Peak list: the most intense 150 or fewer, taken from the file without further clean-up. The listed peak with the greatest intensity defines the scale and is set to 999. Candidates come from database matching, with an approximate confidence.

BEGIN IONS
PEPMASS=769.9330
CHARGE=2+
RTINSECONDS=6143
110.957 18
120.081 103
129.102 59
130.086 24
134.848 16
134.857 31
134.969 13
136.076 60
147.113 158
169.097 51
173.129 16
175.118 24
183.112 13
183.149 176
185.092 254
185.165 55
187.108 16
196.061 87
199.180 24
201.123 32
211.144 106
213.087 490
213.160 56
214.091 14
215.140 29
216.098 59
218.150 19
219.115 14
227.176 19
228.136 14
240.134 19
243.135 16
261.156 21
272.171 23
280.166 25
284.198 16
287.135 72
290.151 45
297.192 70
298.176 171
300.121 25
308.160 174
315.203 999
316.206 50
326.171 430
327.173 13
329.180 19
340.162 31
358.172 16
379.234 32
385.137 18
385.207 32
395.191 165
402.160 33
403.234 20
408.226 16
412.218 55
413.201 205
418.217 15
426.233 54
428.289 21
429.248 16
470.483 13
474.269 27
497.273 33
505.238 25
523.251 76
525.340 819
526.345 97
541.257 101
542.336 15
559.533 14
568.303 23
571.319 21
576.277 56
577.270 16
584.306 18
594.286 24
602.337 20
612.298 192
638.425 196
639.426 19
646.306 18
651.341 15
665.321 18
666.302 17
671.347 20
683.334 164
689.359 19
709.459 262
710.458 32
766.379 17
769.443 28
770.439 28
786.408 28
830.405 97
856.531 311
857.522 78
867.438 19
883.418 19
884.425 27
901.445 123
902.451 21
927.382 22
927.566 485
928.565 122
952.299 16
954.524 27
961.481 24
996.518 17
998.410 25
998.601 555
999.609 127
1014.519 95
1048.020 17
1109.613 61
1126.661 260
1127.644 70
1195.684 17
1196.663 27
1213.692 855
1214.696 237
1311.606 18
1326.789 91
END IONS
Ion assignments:
| m/z | ion |
|---|---|
| 315.203 | y3 |
| 1213.692 | y12 |
| 525.340 | y5 |
| 998.601 | y10 |
| 213.087 | b2 |
| 927.566 | y9 |
| 326.171 | b3 |
| 856.531 | y8 |
| 709.459 | y7 |
| 1126.661 | y11 |
| 185.092 | a2 |
| 1214.696 | y12 isotope |
| 413.201 | b4 |
| 638.425 | y6 |
| 612.298 | b6 |
| 183.149 | internal-PI-CO |
| 308.160 | b3-H2O |
| 298.176 | a3 |
| 395.191 | b4-H2O |
| 683.334 | b7 |
| 147.113 | y1 |
| 999.609 | y10 isotope |
| 901.445 | b9 |
| 928.565 | y9 isotope |
| 211.144 | internal-PI |
| 120.081 | imm. F |
| 541.257 | b5 |
| 830.405 | b8 |
| 526.345 | y5 isotope |
| 1014.519 | b10 |
| 1326.789 | y13 |
| 523.251 | b5-H2O |
| 287.135 | internal-SQA |
| 297.192 | y3-H2O |
| 129.102 | y1-H2O |
| 216.098 | internal-SQ |
| 426.233 | internal-PISQ |
| 169.097 | internal-PA |
| 316.206 | y3 isotope |
| 290.151 | internal-AAF |
| 497.273 | internal-PISQA |
| 385.207 | a4 |
| 710.458 | y7 isotope |
| 201.123 | y2-NH3 |
| 379.234 | internal-PLPA |
| 1196.663 | y12-NH3 |
| 130.086 | y1-NH3 |
| 594.286 | b6-H2O |
| 902.451 | b9 isotope |
| 428.289 | y4 |
| 403.234 | internal-AFAL |
| 218.150 | y2 |
| 329.180 | internal-ISQ |
| 639.426 | y6 isotope |
| 584.306 | a6 |
| 665.321 | b7-H2O |
| 666.302 | b7-NH3 |
| 1195.684 | y12-H2O |
| 996.518 | b10-H2O |
| 358.172 | internal-SQAA |
| 429.248 | internal-FALP |
| 214.091 | b2 isotope |
| 327.173 | b3 isotope |
Hits:
1. DPISQAAFALPLPAK: 0.99
PTMs: none
Elemental formula: C72H115N17O20
Calculated mass: 1537.8504 Da
Precursor mass error: +0.7 ppm
Explained intensity: 85%
Bond coverage: 13 of 14
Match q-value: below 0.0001
Observed mass: 1537.851 Da

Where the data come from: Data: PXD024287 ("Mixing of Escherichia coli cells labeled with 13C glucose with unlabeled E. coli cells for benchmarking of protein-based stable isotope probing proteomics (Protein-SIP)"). This one is from Escherichia coli. Experimental condition: strain: K-12; material: cell pellet; medium: M9 minimal medium with glucose. Enzymatic digestion was performed using trypsin. How were the spectra acquired? On Q Exactive Plus, using HCD.